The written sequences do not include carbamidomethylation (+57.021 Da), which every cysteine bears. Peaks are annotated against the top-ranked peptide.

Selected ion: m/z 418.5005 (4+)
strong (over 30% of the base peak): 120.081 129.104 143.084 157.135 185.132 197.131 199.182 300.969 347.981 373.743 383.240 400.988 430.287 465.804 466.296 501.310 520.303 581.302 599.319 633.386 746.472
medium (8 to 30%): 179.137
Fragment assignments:
ion	m/z
y1-H2O	129.10
y6++	373.74
y3	383.24
y7++	430.29
y8++	465.80
y9++	501.31
y4	520.30
b5-H2O	581.30
b5	599.32
y5	633.39
y6	746.47
Candidates:
* QILEDAAALIIHHVK - 0.99
Monoisotopic mass: 1669.9515 Da
Error: +12.8 ppm
Share of listed intensity explained: 59%
Backbone bonds with an ion: 8 of 14
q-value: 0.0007
Protein match: Paired amphipathic helix protein Sin3a (SIN3A, Q96ST3)
Position in protein: 785-799
Species: Homo sapiens
Measured neutral mass: 1669.973 Da

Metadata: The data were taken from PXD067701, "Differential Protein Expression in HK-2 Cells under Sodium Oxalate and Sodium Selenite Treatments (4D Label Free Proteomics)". This one is from Homo sapiens. Sample conditions: strain: HK-2; material: cells. Peptides were produced with trypsin as the protease. The instrument was Q Exactive, and the fragmentation method was HCD.